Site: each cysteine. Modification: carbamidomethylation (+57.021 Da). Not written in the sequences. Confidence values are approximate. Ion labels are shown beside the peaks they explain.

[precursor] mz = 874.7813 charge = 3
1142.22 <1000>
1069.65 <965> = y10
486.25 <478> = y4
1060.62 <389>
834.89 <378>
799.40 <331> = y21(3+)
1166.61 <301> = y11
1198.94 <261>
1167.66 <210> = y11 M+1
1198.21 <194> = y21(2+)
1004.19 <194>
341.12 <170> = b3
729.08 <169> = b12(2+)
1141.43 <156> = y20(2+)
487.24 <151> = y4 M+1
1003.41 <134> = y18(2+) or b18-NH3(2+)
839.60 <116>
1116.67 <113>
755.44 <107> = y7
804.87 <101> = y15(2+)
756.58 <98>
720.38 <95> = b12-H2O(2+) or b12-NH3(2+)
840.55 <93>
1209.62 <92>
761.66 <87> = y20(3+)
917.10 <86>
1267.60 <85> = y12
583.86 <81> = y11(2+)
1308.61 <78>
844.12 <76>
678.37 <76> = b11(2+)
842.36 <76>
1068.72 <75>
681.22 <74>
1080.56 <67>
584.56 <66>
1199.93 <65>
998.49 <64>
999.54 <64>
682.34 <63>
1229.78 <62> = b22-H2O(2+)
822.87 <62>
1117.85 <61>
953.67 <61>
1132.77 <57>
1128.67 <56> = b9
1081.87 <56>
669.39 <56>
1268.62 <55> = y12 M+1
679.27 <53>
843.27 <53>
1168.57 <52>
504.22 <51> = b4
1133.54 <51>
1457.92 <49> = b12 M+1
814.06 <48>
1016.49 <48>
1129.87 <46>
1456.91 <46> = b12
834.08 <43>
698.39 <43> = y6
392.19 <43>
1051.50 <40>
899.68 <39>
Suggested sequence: NLIYITCHLKVTPADQGPDPQNK (prob. 99%)
Molecular formula: C115H184N32O36S; Precursor error: -1.9 ppm; Explained intensity: 49%; Bond coverage: 11 of 22; From protein: Zona pellucida sperm-binding protein 3 (ZP3, P79762); Position in protein: 289-311

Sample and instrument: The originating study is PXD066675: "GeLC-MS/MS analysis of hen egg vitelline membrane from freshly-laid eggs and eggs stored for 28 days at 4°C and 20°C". In terms of species, the sample is from Gallus gallus. Proteins were subjected to digestion with trypsin. Acquisition instrument: LTQ Orbitrap Velos. Fragment tolerance: 0.5 m/z.